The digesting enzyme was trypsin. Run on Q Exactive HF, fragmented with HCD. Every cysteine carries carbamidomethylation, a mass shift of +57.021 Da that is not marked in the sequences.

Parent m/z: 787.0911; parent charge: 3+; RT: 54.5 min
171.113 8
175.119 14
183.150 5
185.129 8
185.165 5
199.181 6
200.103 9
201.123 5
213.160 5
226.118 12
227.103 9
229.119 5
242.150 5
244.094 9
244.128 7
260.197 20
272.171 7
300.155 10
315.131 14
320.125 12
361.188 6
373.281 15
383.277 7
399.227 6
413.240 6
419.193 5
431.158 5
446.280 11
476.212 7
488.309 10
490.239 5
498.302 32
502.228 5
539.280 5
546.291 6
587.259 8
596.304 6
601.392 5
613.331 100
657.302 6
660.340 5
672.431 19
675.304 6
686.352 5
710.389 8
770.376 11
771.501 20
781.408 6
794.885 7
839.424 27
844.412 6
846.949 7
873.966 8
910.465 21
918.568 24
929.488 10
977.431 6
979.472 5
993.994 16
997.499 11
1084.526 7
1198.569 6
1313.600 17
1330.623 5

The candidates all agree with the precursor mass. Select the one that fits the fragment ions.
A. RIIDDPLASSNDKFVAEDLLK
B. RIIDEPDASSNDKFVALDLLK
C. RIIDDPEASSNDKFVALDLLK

C, which is RIIDDPEASSNDKFVALDLLK.

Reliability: 99%
Annotation:
171.11: VA internal
185.13: AL internal
201.12: ID-CO internal
227.10: PE internal
229.12: ID internal
244.13: DK internal
260.20: y2
300.16: ALD internal
373.28: y3
383.28: b3
399.23: VALD internal
413.24: ALDL internal
446.28: KFVA internal
488.31: y4
498.30: b4
596.30: b5-NH3
601.39: y5
613.33: b5
657.30: b12²⁺
672.43: y6
710.39: b6
771.50: y7
781.41: prec-NH3³⁺
794.89: b14²⁺
839.42: b7
844.41: b15²⁺
873.97: y16²⁺
910.47: b8
918.57: y8
993.99: b18²⁺
997.50: b9
1084.53: b10
1198.57: b11
1313.60: b12